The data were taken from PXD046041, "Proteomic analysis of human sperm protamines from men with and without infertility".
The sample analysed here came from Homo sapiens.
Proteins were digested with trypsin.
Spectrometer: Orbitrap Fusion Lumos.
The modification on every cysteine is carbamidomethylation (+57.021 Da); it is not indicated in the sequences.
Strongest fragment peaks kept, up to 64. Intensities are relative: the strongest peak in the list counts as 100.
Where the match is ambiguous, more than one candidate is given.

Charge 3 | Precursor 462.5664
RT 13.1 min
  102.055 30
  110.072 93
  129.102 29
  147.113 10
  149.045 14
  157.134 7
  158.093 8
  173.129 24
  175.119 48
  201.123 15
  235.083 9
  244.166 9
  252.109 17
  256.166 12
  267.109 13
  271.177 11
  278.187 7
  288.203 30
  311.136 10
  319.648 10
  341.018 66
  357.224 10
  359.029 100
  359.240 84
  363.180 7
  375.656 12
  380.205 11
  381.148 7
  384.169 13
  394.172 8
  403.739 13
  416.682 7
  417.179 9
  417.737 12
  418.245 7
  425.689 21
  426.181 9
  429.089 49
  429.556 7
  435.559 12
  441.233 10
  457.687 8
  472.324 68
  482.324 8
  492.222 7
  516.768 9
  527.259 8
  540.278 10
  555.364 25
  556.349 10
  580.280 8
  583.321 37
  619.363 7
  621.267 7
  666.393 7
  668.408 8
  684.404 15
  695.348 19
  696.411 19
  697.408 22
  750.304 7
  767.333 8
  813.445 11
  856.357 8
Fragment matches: 175.12 is y(1) +R, 288.20 is y(2) +L, 359.24 is y(3) +A, 472.32 is y(4) +L, 619.36 is y(5) +M(ox), 380.21 is b(3) +KNH, 319.65 is b(5)++ +EE, 767.33 is b(6) +E, 384.17 is b(6)++, 457.69 is b(7)++ +M(ox), 158.09 is y(1)-NH3, 271.18 is y(2)-NH3, 555.36 is y(5)-CH4SO, 684.40 is y(6)-CH4SO, 813.45 is y(7)-CH4SO, 363.18 is b(3)-NH3, 492.22 is b(4)-NH3, 621.27 is b(5)-NH3, 311.14 is b(5)-NH3++, 750.30 is b(6)-NH3, 375.66 is b(6)-NH3++, 441.23 is p-CH4SO+++, 102.06 is E immonium, 110.07 is H immonium
Potential peptides:
1) KNHEEEM(ox)LALR | 99%
Mods: oxidation on M7; Formula: C57H96N18O20S; Monoisotopic mass: 1384.6769 Da; Protein: Keratin, type I cytoskeletal 16 (KRT16, P08779); Position in protein: 253-263; Residues the ladder does not order: K1-H3